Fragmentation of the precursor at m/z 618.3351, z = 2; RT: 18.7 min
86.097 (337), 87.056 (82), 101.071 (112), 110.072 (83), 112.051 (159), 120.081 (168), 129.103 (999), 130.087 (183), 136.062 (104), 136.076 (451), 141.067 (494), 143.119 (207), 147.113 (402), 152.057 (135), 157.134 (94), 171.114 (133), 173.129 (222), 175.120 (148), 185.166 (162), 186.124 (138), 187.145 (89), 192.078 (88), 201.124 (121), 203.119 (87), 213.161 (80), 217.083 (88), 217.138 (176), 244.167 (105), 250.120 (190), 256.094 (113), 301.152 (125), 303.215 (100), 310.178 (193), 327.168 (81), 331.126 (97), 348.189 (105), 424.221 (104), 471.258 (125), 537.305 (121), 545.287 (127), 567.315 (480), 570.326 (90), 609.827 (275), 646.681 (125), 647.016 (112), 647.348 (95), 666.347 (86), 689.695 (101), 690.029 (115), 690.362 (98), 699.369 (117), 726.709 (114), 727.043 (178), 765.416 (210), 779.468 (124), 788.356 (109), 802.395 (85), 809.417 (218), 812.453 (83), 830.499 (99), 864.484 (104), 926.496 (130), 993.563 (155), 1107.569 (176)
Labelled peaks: 86.097 -> imm. L/I | 87.056 -> imm. N | 129.103 -> y1-H2O+ | 130.087 -> y1-NH3+ | 136.076 -> imm. Y | 147.113 -> y1+ | 186.124 -> b2+ | 301.152 -> b3+ | 310.178 -> y2+ | 424.221 -> y3+ | 471.258 -> b5+ | 537.305 -> y4+ | 545.287 -> b10++ | 570.326 -> b6+ | 609.827 -> p-NH3++ | 666.347 -> y5+ | 699.369 -> b7+ | 765.416 -> y6+ | 812.453 -> b8+ | 864.484 -> y7+ | 926.496 -> b9+ | 1107.569 -> y10+
Assignment: KGDAVVELNYK [almost certain]
Modified residues: none; Theoretical neutral mass: 1234.6558 Da; Share of listed intensity explained: 44%; Bonds covered: 10 of 10; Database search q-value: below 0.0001; Neutral mass: 1234.656 Da; Residues whose order the peaks leave open: none

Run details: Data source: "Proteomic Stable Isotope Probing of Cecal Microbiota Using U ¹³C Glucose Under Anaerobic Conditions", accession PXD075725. The sample: organism: mouse cecal microbiota; treatment: 100% U-13C glucose labelling; medium: deoxygenated M9 medium with 0.3 g/L sodium thioglycolate; setting: anaerobic incubation. The proteins had been digested by trypsin. Note that the data were acquired on Orbitrap Fusion Lumos with HCD fragmentation.